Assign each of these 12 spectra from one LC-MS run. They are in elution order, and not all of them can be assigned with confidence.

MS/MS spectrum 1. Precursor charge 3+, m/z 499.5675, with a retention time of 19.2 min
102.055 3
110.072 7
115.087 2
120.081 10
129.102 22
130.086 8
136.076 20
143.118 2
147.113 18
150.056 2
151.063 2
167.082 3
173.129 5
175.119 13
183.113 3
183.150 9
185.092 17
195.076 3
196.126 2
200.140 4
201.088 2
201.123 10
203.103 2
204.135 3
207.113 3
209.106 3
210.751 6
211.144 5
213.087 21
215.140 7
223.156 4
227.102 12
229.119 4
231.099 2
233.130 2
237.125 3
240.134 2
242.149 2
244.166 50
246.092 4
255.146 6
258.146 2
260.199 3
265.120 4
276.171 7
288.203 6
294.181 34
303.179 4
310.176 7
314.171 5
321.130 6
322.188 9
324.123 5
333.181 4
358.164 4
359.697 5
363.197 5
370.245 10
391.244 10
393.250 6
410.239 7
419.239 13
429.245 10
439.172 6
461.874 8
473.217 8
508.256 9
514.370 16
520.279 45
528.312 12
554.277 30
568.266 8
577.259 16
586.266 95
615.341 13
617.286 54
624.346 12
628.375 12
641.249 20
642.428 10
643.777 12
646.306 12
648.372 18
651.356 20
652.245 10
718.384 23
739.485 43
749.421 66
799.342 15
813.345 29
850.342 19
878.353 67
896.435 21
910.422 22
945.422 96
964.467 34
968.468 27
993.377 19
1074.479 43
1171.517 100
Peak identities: -
ID: no confident match

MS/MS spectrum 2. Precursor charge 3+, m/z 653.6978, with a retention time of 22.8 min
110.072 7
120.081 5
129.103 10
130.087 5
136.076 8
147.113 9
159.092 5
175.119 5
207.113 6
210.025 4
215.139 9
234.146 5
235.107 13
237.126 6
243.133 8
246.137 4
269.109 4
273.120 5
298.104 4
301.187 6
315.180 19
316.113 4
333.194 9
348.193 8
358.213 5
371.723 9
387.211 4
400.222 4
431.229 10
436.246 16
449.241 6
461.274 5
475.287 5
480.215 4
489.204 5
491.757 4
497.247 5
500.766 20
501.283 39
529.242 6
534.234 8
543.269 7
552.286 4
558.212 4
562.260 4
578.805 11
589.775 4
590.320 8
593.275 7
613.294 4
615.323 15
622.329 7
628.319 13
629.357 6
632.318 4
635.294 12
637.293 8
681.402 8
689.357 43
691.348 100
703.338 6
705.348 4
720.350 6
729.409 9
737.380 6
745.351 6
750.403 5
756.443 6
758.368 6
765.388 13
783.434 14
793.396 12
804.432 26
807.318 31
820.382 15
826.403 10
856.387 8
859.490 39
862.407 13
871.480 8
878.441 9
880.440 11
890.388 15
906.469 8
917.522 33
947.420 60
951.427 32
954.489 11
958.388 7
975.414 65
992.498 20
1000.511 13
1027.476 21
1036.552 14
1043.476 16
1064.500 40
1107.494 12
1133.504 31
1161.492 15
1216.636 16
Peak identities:
y1 +K: 147.113
y4 +KAD: 461.274
y5 +E: 590.320
y8 +GLV: 859.490
y11 +EEV: 1216.636
y13^2 +QL: 729.409
b5: 629.357
b5^2: 315.180
b6^2 +L: 371.723
b7 +E: 871.480
b7^2: 436.246
b8 +E: 1000.511
b8^2: 500.766
b10^2 +VG: 578.805
b16^2: 906.469
y1-18: 129.103
y1-17: 130.087
b8-18^2: 491.757
immonium H: 110.072
ID: HILHQLEEVGLVEKADK selected as M+1
Estimated confidence: near certain, 99%
Formula: C87H144N24O27
Bond coverage: 10 of 16
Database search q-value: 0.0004
Order not fixed by the main ion series: H1-H4, L11-V12, K14-D16

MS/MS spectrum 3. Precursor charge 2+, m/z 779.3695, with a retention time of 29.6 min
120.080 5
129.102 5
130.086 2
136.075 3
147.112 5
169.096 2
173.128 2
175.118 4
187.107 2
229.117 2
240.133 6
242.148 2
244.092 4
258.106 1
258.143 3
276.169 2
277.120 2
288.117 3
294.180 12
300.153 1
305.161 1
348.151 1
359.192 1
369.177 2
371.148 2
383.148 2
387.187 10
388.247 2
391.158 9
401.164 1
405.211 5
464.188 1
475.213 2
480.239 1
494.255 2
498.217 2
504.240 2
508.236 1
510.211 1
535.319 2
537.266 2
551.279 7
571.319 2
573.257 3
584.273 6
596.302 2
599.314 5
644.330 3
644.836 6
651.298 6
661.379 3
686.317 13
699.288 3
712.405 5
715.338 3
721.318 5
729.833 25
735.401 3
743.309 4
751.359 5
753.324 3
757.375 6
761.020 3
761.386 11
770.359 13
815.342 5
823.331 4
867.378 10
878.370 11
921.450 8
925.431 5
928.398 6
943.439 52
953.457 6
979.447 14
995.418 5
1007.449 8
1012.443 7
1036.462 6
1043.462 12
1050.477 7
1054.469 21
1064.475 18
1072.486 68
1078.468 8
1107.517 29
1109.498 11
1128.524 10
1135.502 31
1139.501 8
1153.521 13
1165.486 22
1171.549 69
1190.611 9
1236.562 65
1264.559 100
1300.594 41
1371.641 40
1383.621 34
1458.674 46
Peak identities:
y1 +K: 147.112
y2 +F: 294.180
y4 +AE: 494.255
y5 +G: 551.279
y7 +AL: 735.401
y9 +GE[Cation:Na]: 943.439
y10 +E: 1072.486
y11 +V: 1171.549
y12 +E: 1300.594
y13 +A: 1371.641
y13^2: 686.317
y14 +S: 1458.674
y14^2: 729.833
b2 +VS: 187.107
b3 +A: 258.143
b4 +E: 387.187
b8: 823.331
b10 +AL: 1007.449
b11 +G: 1064.475
b12 +A: 1135.502
b13 +E: 1264.559
y1-18: 129.102
y1-17: 130.086
y2-18: 276.169
y3-18: 405.211
y7-18^2: 359.192
y9-18: 925.431
y10-18: 1054.469
y11-18: 1153.521
y14-17^2: 721.318
b2-18: 169.096
b3-18: 240.133
b4-18: 369.177
a12: 1107.517
a13: 1236.562
prec-18^2: 770.359
internal EV: 229.117
internal ALG: 242.148
internal GAE: 258.106
internal SAE: 288.117
internal AEV: 300.153
internal AEF: 348.151
immonium F: 120.080
ID: VSAEVEGEALGAEFK with a sodium ion in place of a proton (+21.982 Da); the site is not settled
Estimated confidence: very likely, 90%

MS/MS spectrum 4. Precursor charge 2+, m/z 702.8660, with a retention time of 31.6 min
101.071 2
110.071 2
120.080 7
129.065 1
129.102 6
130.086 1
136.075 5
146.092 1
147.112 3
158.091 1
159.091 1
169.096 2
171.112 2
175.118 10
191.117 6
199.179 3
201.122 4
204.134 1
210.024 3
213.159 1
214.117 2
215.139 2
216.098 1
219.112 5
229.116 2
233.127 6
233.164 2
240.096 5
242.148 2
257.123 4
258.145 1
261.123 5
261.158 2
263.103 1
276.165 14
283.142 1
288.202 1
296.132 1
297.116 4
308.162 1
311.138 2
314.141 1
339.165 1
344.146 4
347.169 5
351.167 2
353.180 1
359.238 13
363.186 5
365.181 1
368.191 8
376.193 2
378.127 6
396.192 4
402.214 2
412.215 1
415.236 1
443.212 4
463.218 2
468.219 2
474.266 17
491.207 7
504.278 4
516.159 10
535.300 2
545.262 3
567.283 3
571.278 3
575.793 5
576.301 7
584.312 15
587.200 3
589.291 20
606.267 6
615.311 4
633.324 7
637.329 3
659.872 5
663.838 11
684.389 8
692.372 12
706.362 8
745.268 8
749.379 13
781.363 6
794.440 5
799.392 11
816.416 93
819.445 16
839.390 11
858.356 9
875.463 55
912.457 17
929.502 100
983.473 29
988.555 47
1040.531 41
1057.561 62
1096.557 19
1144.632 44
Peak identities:
y1 +R: 175.118
y2 +I: 288.202
y3 +A: 359.238
y4 +D: 474.266
y5 +D: 589.291
y7 +NL: 816.416
y8 +L: 929.502
y9 +Q: 1057.561
b2 +FA: 219.112
b3 +Q: 347.169
y1-17: 158.091
y7-17: 799.392
y9-17: 1040.531
y10-18^2: 584.312
b5-17: 571.278
b8-18: 912.457
a2: 191.117
internal LD-28: 201.122
internal LD: 229.116
internal QL: 242.148
internal QQ: 257.123
internal LDD: 344.146
immonium Q: 101.071
immonium F: 120.080
ID: FAQQLNLDDAIR selected as M+1
Estimated confidence: near certain, 99%
Formula: C61H98N18O20
Bond coverage: 9 of 11
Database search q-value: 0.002
Order not fixed by the main ion series: F1-A2, N6-L7

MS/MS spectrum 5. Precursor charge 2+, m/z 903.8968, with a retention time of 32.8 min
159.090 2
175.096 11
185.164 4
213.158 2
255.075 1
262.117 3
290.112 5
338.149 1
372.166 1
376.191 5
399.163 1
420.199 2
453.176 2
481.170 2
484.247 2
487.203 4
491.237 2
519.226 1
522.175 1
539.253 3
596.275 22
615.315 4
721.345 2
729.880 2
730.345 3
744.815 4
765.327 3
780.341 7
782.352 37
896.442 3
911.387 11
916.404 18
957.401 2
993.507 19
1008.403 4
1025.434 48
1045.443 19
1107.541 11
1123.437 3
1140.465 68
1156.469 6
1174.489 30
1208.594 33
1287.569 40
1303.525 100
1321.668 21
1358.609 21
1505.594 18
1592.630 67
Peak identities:
y7: 615.315
y8 +D: 730.345
y10 +GE: 916.404
y11 +E: 1045.443
y12 +E: 1174.489
y13 +L: 1287.569
y14 +A: 1358.609
b3 +FGG: 262.117
b5 +WA: 519.226
y12-18: 1156.469
a5: 491.237
internal GGWA: 372.166
immonium W: 159.090
ID: FGGWALEEGEDAAGSGPR selected as M+1
Estimated confidence: very likely, 90%
Formula: C78H112N22O28
Bond coverage: 8 of 17
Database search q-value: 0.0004
Order not fixed by the main ion series: F1-G3, G9-E10, A12-R18

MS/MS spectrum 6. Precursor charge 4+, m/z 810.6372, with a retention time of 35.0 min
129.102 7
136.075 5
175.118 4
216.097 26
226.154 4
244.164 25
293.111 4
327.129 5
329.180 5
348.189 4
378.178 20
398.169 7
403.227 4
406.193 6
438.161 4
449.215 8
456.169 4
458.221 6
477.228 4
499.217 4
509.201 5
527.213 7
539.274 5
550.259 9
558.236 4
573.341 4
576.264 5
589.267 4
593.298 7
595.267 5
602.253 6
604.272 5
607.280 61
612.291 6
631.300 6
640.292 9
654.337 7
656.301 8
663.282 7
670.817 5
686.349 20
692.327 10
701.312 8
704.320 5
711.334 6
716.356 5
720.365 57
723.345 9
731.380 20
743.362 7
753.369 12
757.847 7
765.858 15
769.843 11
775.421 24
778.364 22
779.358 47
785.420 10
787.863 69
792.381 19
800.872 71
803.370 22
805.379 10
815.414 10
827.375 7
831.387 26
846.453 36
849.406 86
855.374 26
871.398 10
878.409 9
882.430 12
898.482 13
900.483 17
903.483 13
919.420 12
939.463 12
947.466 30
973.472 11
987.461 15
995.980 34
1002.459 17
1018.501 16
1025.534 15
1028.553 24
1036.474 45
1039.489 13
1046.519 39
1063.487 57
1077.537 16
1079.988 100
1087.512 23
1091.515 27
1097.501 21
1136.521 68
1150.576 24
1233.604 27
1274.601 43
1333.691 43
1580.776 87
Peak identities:
y3 +C[Propionamide]GK: 378.178
y4 +A: 449.215
y5 +T: 550.259
y6 +G: 607.280
y7 +L: 720.365
y8 +E: 849.406
y16^2: 871.398
y20^2: 1036.474
y21^2 +S: 1079.988
y22^2 +L: 1136.521
b2 +SQ: 216.097
b3 +I: 329.180
b4 +E: 458.221
b7 +YYA: 855.374
b24^3: 878.409
y1-18: 129.102
y6-18: 589.267
y8-18: 831.387
b10-18: 1150.576
internal YAL: 348.189
internal YYA: 398.169
internal IEY: 406.193
internal EYY-18: 438.161
internal EYY: 456.169
immonium Y: 136.075
ID: SQIEYYALLSGSSVHHYAGNNVELGTAC[Propionamide]GK
Estimated confidence: likely, 70%

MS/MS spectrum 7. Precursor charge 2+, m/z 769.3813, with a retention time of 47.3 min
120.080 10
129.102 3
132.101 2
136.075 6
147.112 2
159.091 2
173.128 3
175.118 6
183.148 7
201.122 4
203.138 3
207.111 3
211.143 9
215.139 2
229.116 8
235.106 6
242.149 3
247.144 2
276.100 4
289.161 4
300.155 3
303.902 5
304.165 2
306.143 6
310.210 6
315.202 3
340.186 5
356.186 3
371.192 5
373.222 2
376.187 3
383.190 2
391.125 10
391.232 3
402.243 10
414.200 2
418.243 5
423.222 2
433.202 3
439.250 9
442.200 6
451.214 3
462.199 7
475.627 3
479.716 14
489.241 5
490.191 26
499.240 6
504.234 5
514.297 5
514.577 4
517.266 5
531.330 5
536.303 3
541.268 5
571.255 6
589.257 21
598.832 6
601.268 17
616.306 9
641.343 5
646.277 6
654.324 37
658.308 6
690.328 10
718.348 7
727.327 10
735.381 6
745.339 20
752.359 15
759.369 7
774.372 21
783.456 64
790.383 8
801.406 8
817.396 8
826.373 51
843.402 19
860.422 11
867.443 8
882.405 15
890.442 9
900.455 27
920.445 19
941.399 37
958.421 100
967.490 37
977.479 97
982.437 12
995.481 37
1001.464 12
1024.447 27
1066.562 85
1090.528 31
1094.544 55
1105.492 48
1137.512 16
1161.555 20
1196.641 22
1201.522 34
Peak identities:
y1 +L: 132.101
y2 +A: 203.138
y9: 890.442
b2 +M[Oxidation]Q: 276.100
b3 +D: 391.125
b4 +V: 490.191
b5 +V: 589.257
b6 +G: 646.277
b10: 958.421
b11 +F: 1105.492
b5-18: 571.255
b10-17: 941.399
a4: 462.199
prec-18^2: 759.369
immonium F: 120.080
ID: M[Oxidation]QDVVGPSAGFVEAL selected as M+2
Estimated confidence: near certain, 99%
Formula: C67H106N16O23S
Bond coverage: 9 of 14
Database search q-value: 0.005
Order not fixed by the main ion series: M1-Q2, P7-G10, V12-E13

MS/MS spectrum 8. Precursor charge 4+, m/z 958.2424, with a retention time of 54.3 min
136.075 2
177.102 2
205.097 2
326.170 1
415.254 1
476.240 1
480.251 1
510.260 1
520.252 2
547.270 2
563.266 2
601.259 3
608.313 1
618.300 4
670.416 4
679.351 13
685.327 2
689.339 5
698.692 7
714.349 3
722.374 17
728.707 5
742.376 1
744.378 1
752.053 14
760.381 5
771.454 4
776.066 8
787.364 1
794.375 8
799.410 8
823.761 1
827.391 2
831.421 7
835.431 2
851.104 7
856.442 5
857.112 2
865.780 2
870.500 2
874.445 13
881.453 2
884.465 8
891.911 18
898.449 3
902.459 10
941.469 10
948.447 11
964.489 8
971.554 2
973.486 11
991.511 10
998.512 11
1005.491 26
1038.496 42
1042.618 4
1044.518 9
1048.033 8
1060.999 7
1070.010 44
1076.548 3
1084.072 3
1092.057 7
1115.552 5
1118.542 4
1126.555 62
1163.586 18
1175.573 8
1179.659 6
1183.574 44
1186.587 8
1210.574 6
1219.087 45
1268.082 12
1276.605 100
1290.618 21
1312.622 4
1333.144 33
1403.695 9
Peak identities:
y6: 670.416
y7 +T: 771.454
y10 +TAV: 1042.618
y11 +H: 1179.659
y16^2: 856.442
y20^2: 998.512
y23^2 +C[Carbamidomethyl]GL: 1163.586
y23^3: 776.066
b7: 835.431
b8 +E: 964.489
b10 +YY: 1290.618
b11 +I: 1403.695
b22^2: 1219.087
b12-17^2: 744.378
b22-17^2: 1210.574
immonium Y: 136.075
ID: KIELYSTEYYITC[Carbamidomethyl]GLGGVASC[Propionamide]GLTHTAVTPLDVVK
Estimated confidence: long shot, 35%

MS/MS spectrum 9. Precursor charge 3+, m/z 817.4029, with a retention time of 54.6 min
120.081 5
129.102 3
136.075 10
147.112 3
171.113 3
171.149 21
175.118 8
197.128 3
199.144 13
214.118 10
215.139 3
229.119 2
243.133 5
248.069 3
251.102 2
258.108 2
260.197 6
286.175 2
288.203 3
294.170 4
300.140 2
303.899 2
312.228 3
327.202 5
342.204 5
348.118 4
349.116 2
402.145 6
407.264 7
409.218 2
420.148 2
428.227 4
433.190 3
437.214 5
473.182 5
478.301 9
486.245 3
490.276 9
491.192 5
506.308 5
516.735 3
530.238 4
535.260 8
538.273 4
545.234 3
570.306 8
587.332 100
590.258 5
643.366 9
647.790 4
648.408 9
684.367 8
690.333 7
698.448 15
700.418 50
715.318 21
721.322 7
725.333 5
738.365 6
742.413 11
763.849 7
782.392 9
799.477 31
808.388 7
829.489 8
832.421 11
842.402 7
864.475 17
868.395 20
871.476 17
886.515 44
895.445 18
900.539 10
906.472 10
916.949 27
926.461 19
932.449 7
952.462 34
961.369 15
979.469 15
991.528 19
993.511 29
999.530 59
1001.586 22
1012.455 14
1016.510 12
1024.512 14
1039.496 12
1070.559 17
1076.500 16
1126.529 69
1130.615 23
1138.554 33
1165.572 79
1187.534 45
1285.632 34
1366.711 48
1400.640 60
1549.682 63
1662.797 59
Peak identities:
y1 +R: 175.118
y2 +I: 288.203
y4 +MA: 490.276
y5 +P: 587.332
y5^2: 294.170
y6 +L: 700.418
y7 +V: 799.477
y8 +S: 886.515
b2 +VN: 214.118
b3 +L: 327.202
b9: 991.528
b11 +YM: 1285.632
b12 +D: 1400.640
y5-17: 570.306
y6-17^2: 342.204
internal PMA: 300.140
internal IGEH: 437.214
immonium Y: 136.075
ID: VNLIGEHIDYMDYSVLPMAIR selected as M+1
Estimated confidence: near certain, 99%
Formula: C110H173N27O32S2
Bond coverage: 12 of 20
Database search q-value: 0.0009
Order not fixed by the main ion series: V1-N2, I4-D9, Y10-M11, M18-A19

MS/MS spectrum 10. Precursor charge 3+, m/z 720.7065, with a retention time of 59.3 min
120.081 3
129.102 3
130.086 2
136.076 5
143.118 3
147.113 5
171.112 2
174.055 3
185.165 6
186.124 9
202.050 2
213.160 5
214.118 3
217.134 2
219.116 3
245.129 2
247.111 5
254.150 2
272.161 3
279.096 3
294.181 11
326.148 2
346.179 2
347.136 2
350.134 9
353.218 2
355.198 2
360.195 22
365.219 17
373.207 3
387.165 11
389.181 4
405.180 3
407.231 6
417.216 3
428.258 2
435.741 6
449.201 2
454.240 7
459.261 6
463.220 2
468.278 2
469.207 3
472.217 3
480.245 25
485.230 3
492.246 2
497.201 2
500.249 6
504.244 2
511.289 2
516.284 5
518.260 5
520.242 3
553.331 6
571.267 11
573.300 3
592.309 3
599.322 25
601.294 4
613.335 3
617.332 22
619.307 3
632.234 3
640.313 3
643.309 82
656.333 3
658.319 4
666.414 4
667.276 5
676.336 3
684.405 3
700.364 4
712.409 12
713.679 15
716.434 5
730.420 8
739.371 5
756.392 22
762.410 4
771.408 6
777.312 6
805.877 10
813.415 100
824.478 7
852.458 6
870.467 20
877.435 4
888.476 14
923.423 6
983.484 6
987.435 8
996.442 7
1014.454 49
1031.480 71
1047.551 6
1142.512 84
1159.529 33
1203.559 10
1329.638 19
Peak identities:
y1 +K: 147.113
y2 +F: 294.181
y3 +A: 365.219
y4 +D: 480.245
y5 +Y: 643.309
y6 +I: 756.392
y7 +G: 813.415
y8 +W[Dioxidation]: 1031.480
y11 +GLQ: 1329.638
b2 +IV: 213.160
b3 +M[Oxidation]: 360.195
b4 +V: 459.261
b5 +G: 516.284
b6 +T: 617.332
b7 +L: 730.420
y1-18: 129.102
y1-17: 130.086
y4-17: 463.220
y6-17: 739.371
y8-17: 1014.454
y9-17: 1142.512
y9-18^2: 571.267
b6-64: 553.331
b6-18: 599.322
b7-64: 666.414
b7-18: 712.409
a2: 185.165
internal GL-28: 143.118
internal GL: 171.112
internal VM[Oxidation]-28: 219.116
internal VM[Oxidation]: 247.111
internal GTL-18: 254.150
internal GTL: 272.161
internal YD: 279.096
internal VM[Oxidation]V: 346.179
internal QW[Dioxidation]: 347.136
internal YDA: 350.134
internal GTLT: 373.207
internal W[Dioxidation]GI: 389.181
internal M[Oxidation]VGT: 405.180
internal GIYD: 449.201
internal YDAF: 497.201
immonium F: 120.081
immonium Y: 136.076
ID: IVM[Oxidation]VGTLTGLQW[Dioxidation]GIYDAFK
Estimated confidence: very likely, 90%
Formula: C100H154N22O29S
Bond coverage: 15 of 18
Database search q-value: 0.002
Order not fixed by the main ion series: I1-V2, G9-Q11

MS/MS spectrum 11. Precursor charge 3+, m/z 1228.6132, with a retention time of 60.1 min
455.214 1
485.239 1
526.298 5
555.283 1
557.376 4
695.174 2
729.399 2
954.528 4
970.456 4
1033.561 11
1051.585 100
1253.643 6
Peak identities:
y5: 557.376
y9: 954.528
y10 +P: 1051.585
y10^2: 526.298
y12 +SD: 1253.643
internal PEEV: 455.214
ID: VEVSAPTQASPEEVVEAEYEGIISDPPANDGLLVR selected as M+3
Estimated confidence: toss-up, 55%

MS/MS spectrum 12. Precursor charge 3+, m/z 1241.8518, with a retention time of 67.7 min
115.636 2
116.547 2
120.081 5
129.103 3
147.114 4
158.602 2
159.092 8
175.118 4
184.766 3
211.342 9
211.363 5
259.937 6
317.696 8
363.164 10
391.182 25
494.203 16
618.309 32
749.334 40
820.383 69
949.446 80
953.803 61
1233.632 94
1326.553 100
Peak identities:
y1 +K: 147.114
y3 +DE: 391.182
y5 +NL: 618.309
y7 +AM: 820.383
y8 +E: 949.446
b4: 494.203
y1-18: 129.103
internal SQF: 363.164
immonium F: 120.081
immonium W: 159.092
ID: MSQFIQNEDNFFTDWEESFETFEAMNLDEK selected as M+2
Estimated confidence: long shot, 20%
Other possibilities: MSQFIQNEDN[Deamidated]FFTDWEESFETFEAMNLDEK selected as M+1 [long shot, 15%]; MSQFIQN[Deamidated]EDNFFTDWEESFETFEAMNLDEK selected as M+1 [long shot, 15%]

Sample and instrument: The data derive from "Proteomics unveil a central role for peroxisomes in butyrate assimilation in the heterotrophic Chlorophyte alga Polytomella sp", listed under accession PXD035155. Species sampled: Polytomella sp. SAG 198.80. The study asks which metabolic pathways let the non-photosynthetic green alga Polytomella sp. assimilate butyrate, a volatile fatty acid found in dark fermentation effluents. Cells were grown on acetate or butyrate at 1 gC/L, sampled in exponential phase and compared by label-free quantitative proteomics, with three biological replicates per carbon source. Conditions of this sample: strain: SAG 198.80; material: cells; medium: HAP medium with acetate (1 gC/L); time: exponential growth phase. Proteolytic enzyme: trypsin. MS/MS acquired on Q Exactive HF.